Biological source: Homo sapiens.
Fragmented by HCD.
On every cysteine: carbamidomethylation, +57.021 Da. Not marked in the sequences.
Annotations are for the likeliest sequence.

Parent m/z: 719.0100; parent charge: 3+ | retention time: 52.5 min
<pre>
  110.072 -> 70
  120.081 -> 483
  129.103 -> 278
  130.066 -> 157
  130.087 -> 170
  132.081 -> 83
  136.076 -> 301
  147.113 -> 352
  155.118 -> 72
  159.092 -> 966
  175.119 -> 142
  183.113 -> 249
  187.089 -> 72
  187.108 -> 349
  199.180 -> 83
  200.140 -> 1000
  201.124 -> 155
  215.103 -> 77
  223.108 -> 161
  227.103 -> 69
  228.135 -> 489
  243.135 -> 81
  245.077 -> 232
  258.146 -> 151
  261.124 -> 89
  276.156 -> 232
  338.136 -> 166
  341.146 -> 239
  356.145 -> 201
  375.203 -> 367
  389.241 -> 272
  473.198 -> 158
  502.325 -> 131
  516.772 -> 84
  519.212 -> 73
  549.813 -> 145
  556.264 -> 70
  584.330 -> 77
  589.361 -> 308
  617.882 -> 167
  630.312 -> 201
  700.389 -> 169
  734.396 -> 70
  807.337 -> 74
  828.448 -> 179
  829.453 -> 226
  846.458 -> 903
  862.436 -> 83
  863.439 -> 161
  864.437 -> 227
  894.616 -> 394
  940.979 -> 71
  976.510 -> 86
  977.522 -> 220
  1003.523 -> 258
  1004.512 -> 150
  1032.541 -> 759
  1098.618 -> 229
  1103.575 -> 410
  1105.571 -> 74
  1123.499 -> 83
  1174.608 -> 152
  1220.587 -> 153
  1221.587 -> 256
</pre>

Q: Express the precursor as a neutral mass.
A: 2154.008 Da [(m/z − 1.00728) × 3].

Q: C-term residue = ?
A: Lysine (K).

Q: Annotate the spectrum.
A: 147.113 [y1 +K] | 276.156 [y2 +E] | 389.241 [y3 +L] | 502.325 [y4 +L] | 589.361 [y5 +S] | 846.458 [y7 +EQ] | 1032.541 [y8 +W] | 516.772 [y8^2+] | 1103.575 [y9 +A] | 1174.608 [y10 +A] | 228.135 [b2 +NL] | 375.203 [b3 +F] | 1123.499 [b11] | 129.103 [y1-18] | 130.087 [y1-17] | 258.146 [y2-18] | 130.066 [y2-17^2+] | 700.389 [y6-17] | 828.448 [y7-18] | 200.140 [a2] | 183.113 [int SL-18] | 201.124 [int SL] | 243.135 [int LE] | 245.077 [int ED] | 120.081 [immonium F] | 159.092 [immonium W]

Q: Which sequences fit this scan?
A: NLFSTEDSSAAWEQSLLEK
Probability: 99%

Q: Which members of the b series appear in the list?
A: b2, b3 and b11.

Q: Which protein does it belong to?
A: Interferon alpha-10 (IFNA10, P01566), residues 89 to 107 (other genes whose proteins hold it: 3).